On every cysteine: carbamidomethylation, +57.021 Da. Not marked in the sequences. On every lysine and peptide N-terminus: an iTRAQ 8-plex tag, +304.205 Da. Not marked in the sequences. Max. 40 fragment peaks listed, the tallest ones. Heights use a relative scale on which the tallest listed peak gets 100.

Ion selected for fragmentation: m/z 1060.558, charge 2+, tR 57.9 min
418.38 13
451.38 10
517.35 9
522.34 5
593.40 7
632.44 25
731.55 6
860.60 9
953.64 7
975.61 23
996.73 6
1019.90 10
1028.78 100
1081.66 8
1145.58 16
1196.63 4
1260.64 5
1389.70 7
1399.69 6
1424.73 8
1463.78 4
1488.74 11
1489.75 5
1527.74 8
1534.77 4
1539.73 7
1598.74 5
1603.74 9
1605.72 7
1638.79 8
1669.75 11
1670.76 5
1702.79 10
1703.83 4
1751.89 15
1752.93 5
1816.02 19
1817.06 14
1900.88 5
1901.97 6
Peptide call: LVDVEDM[Oxidation]NYQAAK
Confidence in the match: almost certain
Mods: oxidation on M7
Backbone bonds with an ion: 10 of 12
Source protein: Long-chain-fatty-acid--CoA ligase 1 (Acsl1, P18163)
Residues whose order the peaks leave open: M7-Y9
Fragment assignments: 418.38 -> b_1, 451.38 -> y_1, 517.35 -> b_2, 522.34 -> y_2, 593.40 -> y_3, 632.44 -> b_3, 731.55 -> b_4, 860.60 -> b_5, 975.61 -> b_6, 1145.58 -> y_7, 1260.64 -> y_8, 1389.70 -> y_9, 1399.69 -> b_9, 1488.74 -> y_10, 1489.75 -> y_10 isotope, 1527.74 -> b_10, 1598.74 -> b_11, 1603.74 -> y_11, 1669.75 -> b_12, 1670.76 -> b_12 isotope, 1702.79 -> y_12, 1703.83 -> y_12 isotope

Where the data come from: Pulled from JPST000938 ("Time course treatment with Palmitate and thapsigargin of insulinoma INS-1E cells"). Sample organism: Rattus rattus. Sample details: material: INS-1E insulinoma cells; strain: INS-1E. The sample was digested using trypsin. MS instrument: LTQ Orbitrap Velos | fragmentation: CID. Fragments were measured at unit resolution, so match them within 0.5 m/z.